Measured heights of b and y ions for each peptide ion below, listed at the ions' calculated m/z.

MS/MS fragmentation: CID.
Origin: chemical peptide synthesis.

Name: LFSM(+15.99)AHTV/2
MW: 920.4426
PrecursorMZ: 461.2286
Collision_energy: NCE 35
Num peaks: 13
219.1339 20 y2
261.1598 310 b2
331.1523 40 y6 2+
348.1918 30 b3
356.1928 20 y3
402.6891 70 b7 2+
404.6866 60 y7 2+
427.2299 40 y4
495.2272 10 b4
574.2654 40 y5
661.2974 999 y6
703.3232 30 b6
808.3658 60 y7

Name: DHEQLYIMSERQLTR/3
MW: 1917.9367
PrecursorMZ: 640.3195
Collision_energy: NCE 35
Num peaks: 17
253.0931 150 b2
337.2088 40 y5 2+
382.1357 70 b3
445.2462 20 y7 2+
510.1943 50 b4
567.3084 30 y9 2+
623.2784 100 b5
623.7740 20 b10 2+
648.8401 150 y10 2+
705.3821 130 y11 2+
765.8539 10 b12 2+
769.4114 500 y12 2+
786.3417 20 b6
822.3959 10 b13 2+
833.9327 999 y13 2+
872.9198 20 b14 2+
899.4258 20 b7

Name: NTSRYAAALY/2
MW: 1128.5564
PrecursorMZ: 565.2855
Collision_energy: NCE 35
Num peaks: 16
182.0812 70 y1
216.0979 20 b2
295.1652 160 y2
366.2024 40 y3
418.2065 170 b8 2+
437.2395 40 y4
459.2310 20 b4
474.7485 999 b9 2+
508.2766 10 y5
622.2944 10 b5
671.3399 10 y6
693.3315 70 b6
764.3686 110 b7
835.4057 450 b8
914.4730 40 y8
948.4897 220 b9

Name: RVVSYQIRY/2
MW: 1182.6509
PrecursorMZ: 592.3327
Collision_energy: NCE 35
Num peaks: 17
182.0812 10 y1
256.1768 20 b2
338.1823 20 y2
355.2452 50 b3
423.7452 30 b7 2+
442.2773 50 b4
451.2664 40 y3
501.7958 999 b8 2+
579.3250 30 y4
605.3406 91 b5
733.3992 313 b6
742.3882 30 y5
829.4203 141 y6
846.4832 222 b7
928.4887 172 y7
1002.5844 20 b8
1027.5571 202 y8